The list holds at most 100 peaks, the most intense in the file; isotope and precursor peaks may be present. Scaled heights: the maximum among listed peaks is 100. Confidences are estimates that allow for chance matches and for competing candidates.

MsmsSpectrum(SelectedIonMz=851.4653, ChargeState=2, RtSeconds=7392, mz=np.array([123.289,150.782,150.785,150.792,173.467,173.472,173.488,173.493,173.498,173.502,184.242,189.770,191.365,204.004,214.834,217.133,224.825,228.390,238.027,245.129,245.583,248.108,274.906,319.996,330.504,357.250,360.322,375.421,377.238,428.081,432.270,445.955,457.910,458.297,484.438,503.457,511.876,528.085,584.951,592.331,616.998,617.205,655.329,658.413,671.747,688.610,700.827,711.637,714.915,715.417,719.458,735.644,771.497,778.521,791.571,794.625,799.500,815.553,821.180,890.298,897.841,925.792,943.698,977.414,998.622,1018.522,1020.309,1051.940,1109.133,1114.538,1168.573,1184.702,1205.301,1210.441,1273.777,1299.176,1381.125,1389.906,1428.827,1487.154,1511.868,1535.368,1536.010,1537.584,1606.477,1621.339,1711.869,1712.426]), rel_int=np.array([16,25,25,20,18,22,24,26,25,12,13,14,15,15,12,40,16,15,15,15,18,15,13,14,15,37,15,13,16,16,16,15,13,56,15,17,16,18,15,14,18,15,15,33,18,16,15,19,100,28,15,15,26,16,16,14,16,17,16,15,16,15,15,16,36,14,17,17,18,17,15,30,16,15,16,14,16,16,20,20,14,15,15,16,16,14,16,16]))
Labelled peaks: 357.250 is y3 | 458.297 is y4 | 658.413 is y6 | 771.497 is y7 | 998.622 is y9 | 1184.702 is y10 | 1428.827 is y12 | 714.915 is y12^2+ | 1511.868 is y13-H2O | 715.417 is y12^2+ isotope
Top hit: DGTPFWNLLTVTPIK (confidence 0.99)
Calculated mass: 1700.9138 Da | Mass error: +1.3 ppm | Matched intensity: 23% | Bond coverage: 7 of 14 | Precursor neutral mass: 1700.916 Da | Residues the ladder does not order: D1-T3, P4-F5, N7-L8, T10-V11, P13-K15

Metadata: Sample species: Chlamydomonas reinhardtii. The sample: material: soluble secretome of mating gametes; extract: SDS-PAGE gel slice, tryptic digest. The peptides result from digestion with trypsin. Instrument for these spectra: Orbitrap Fusion.